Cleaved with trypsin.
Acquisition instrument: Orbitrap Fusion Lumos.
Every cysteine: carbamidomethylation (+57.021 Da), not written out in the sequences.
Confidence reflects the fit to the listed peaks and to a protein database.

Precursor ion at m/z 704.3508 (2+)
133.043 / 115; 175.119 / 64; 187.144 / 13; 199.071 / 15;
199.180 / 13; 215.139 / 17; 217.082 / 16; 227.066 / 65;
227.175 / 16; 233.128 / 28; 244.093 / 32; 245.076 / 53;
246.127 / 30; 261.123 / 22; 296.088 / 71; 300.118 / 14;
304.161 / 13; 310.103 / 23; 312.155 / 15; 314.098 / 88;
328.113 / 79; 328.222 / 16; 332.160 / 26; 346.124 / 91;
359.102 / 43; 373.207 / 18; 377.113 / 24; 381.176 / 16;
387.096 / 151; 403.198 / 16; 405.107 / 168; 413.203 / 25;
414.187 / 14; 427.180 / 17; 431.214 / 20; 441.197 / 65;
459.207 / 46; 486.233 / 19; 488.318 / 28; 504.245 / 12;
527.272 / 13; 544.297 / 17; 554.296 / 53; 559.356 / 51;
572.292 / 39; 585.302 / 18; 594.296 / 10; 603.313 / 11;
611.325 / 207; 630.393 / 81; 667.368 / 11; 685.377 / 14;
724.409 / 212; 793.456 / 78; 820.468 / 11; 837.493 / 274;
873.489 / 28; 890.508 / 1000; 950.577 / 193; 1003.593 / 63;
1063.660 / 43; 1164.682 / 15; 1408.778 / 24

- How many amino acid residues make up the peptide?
  Its length is 12 residues.

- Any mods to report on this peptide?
  No, none to report.

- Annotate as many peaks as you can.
  175.119: y1 +R, 488.318: y4 +TVL, 559.356: y5 +A, 630.393: y6 +A, 793.456: y7 +Y, 890.508: y8 +P, 1003.593: y9 +L, 245.076: b2 +ED, 405.107: b3 +C, 873.489: y8-NH3, 227.066: b2-H2O, 387.096: b3-H2O, 217.082: a2, 377.113: a3, 233.128: internal-PY-CO, 261.123: internal-PY, 332.160: internal-PYA, 403.198: internal-PYAA, 504.245: internal-PYAAT, 603.313: internal-PYAATV, 133.043: C(cam) immonium

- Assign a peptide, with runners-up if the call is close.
  EDCLPYAATVLR [very strong, 99%]

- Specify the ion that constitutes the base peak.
  m/z 890.508 is labelled y8, which refers to the last 8 residues (PYAATVLR), charge 1+.